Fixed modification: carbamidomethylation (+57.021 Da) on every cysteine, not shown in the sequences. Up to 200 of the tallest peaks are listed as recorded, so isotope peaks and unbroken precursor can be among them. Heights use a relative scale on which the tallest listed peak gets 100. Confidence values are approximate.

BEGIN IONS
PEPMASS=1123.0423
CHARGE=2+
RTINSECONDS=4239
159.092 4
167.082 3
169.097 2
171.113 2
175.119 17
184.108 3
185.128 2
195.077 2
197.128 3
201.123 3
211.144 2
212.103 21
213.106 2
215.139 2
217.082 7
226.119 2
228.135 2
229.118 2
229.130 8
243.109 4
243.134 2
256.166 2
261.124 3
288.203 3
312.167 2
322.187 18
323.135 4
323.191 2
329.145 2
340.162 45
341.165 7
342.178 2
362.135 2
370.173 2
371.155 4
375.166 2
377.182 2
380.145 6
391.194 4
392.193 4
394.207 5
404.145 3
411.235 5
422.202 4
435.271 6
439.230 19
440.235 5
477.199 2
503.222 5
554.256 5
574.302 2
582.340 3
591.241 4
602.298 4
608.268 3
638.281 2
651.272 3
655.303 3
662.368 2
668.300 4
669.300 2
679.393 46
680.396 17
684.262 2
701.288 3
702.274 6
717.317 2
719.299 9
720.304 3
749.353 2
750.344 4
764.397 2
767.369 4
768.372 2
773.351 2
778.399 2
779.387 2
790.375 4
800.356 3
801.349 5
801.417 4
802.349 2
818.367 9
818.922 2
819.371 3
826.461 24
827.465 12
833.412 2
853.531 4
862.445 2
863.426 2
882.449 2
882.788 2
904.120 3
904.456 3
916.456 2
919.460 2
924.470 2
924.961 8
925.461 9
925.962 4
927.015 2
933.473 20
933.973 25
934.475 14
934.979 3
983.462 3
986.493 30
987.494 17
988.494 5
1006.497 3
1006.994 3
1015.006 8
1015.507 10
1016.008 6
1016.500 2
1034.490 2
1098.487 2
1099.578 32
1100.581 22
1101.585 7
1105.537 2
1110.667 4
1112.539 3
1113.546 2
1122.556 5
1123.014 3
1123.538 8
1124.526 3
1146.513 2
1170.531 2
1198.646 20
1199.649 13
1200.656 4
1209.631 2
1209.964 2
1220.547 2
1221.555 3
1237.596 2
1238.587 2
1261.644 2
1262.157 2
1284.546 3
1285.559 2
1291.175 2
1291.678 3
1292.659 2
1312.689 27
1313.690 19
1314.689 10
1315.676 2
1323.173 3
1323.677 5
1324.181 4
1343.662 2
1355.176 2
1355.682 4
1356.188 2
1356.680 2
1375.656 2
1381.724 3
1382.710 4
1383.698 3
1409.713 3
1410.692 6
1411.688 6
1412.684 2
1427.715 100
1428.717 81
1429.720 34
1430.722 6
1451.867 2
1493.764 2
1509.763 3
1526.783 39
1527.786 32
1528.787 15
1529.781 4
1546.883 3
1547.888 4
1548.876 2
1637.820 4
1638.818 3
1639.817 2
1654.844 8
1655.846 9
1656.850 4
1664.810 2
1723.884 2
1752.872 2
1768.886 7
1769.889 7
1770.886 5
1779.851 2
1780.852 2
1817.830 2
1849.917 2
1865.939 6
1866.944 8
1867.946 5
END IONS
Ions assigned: 175.119 = y1 +R, 322.187 = y2 +F, 435.271 = y3 +I, 582.340 = y4 +F, 679.393 = y5 +P, 826.461 = y6 +F, 986.493 = y7 +C, 1099.578 = y8 +L, 1198.646 = y9 +V, 1312.689 = y10 +N, 1427.715 = y11 +N[Deamidated], 1526.783 = y12 +V, 1654.844 = y13 +Q, 1768.886 = y14 +N, 1865.939 = y15 +P, 933.473 = y15(2+), 1015.006 = y16(2+) +Y, 217.082 = b2 +TD, 380.145 = b3 +Y, 477.199 = b4 +P, 591.241 = b5 +N, 719.299 = b6 +Q, 818.367 = b7 +V, 1146.513 = b10 +N[Deamidated]NV, 662.368 = y5-NH3, 1410.692 = y11-NH3, 1509.763 = y12-NH3, 1637.820 = y13-NH3, 924.961 = y15-NH3(2+), 1006.497 = y16-NH3(2+), 362.135 = b3-H2O, 701.288 = b6-H2O, 702.274 = b6-NH3, 800.356 = b7-H2O, 801.349 = b7-NH3, 790.375 = a7, 184.108 = int(PN-CO), 212.103 = int(PN), 228.135 = int(QV), 243.109 = int(NQ), 261.124 = int(YP), 329.145 = int(VN[Deamidated]N), 340.162 = int(PNQ), 342.178 = int(NQV), 375.166 = int(YPN), 439.230 = int(PNQV), 503.222 = int(YPNQ), 554.256 = int(PNQVN[Deamidated]), 668.300 = int(PNQVN[Deamidated]N), 213.106 = int(PN)+i, 323.191 = y2+i, 341.165 = int(PNQ)+i, 440.235 = int(PNQV)+i, 669.300 = int(PNQVN[Deamidated]N)+i, 680.396 = y5+i, 720.304 = b6+i, 802.349 = b7-NH3+i, 819.371 = b7+i, 827.465 = y6+i, 925.461 = y15-NH3(2+)+i, 925.962 = y15-NH3(2+)+2i, 933.973 = y15(2+)+i, 934.475 = y15(2+)+2i, 934.979 = y15(2+)+3i, 987.494 = y7+i, 988.494 = y7+2i, 1006.994 = y16-NH3(2+)+i, 1015.507 = y16(2+)+i, 1016.008 = y16(2+)+2i, 1100.581 = y8+i, 1101.585 = y8+2i, 1199.649 = y9+i, 1200.656 = y9+2i, 1313.690 = y10+i, 1314.689 = y10+2i, 1411.688 = y11-NH3+i, 1412.684 = y11-NH3+2i, 1428.717 = y11+i, 1429.720 = y11+2i, 1430.722 = y11+3i, 1527.786 = y12+i, 1528.787 = y12+2i, 1529.781 = y12+3i, 1638.818 = y13-NH3+i, 1639.817 = y13-NH3+2i, 1655.846 = y13+i, 1656.850 = y13+2i, 1769.889 = y14+i, 1770.886 = y14+2i, 1866.944 = y15+i, 1867.946 = y15+2i
Top hit: TDYPNQVN[Deamidated]NVLCFPFIFR (high)
Chemical formula: C104H149N25O29S | Error: +1.2 ppm | Organism: Cupriavidus necator | Neutral mass: 2244.070 Da

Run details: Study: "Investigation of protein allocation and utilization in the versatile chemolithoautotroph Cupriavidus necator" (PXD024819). The analysed material came from Cupriavidus necator H16. The sample: strain: H16 (DSM 428); genome: GCA_000009285.2; material: whole cells; setting: chemostat steady state; medium: minimal medium, ammonium limitation (fructose carbon source); dilution rate: 0.25 per hour. Protein cleavage by trypsin. Instrument: Q Exactive HF (fragmentation by HCD).